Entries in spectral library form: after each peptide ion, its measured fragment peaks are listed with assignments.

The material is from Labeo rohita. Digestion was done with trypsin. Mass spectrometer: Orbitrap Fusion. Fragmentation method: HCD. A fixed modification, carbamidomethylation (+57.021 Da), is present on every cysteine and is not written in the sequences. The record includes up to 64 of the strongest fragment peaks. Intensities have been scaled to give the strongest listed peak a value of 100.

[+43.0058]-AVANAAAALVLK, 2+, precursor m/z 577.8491
101.8022/2
103.0383/3
113.3652/2
115.0494/4 b1
120.0801/6
136.0748/13
143.1175/9
147.1119/5 y1
171.1120/7
173.4754/100
186.0873/6
186.1230/10 a2
187.1433/77
214.1177/43 b2
215.1389/14
221.0834/7
228.1334/11
239.0950/10
249.1605/5
260.1958/9 y2
285.0090/7
285.1548/16 b3
299.0643/7
355.0692/51
359.2638/10 y3
399.1955/8 b4
453.2103/5 b5-NH3
470.2341/8 b5
472.3496/5 y4
495.2451/5
543.3840/8 y5
611.3521/6
614.4192/9 y6
662.4188/11
681.3248/7
685.4563/19 y7
756.4930/17 y8
777.4461/18
811.5317/8
812.5414/11
870.5346/24 y9
924.5421/14 y10-NH3
940.5090/37
941.5595/35
1024.1473/5
Confidence: very likely, 85%

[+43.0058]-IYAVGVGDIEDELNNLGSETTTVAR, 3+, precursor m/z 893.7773
110.0549/3
110.4077/3
113.2929/3
125.5746/3
129.1011/13 a1
136.0744/18 immonium Y
136.4121/3
136.7576/4
138.0119/3
143.6164/3
157.0956/6 b1
173.4696/100
173.4877/5
175.1163/7 y1
203.2435/5
246.1539/10 y2
306.4908/5
320.1584/53 b2
391.1949/70 b3
419.1968/5
490.2634/10 b4
491.2556/6
547.2858/17 b5
648.3610/9 y6
777.3965/8 y7
864.4265/10 y8
872.4114/5
921.4542/47 y9
1034.5392/15 y10
1035.5295/6
1148.5830/16 y11
1262.6090/13 y12
1375.7045/9 y13
Confidence: very likely, 90%